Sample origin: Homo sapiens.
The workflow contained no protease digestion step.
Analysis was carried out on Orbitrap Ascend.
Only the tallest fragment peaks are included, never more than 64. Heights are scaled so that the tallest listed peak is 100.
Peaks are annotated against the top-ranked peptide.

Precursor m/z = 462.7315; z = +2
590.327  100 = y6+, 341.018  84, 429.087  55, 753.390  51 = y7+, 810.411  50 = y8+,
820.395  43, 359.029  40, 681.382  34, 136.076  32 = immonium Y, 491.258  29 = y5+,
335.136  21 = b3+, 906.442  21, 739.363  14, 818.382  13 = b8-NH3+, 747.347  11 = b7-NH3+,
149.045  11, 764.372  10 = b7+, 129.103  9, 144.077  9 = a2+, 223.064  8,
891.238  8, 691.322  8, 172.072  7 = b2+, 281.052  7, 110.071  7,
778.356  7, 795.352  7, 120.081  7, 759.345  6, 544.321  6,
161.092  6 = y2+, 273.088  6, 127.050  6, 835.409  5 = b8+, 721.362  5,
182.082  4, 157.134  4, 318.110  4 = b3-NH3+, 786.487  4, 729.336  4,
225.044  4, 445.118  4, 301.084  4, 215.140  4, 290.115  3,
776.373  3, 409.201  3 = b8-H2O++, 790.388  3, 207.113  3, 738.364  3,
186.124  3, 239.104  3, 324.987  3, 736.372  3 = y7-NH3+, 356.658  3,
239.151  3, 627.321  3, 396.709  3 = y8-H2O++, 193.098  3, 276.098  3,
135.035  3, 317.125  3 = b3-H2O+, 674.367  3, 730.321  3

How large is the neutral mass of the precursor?
923.448 Da = 2 × (m/z − 1.00728).

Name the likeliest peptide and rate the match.
- NGYVRSSAA [very high]

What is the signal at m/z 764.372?
The ion observed at m/z 764.372 is b7+. It represents the first 7 residues (NGYVRSS), charge 1+.

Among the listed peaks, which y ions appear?
y2, y5, y6, y7 and y8.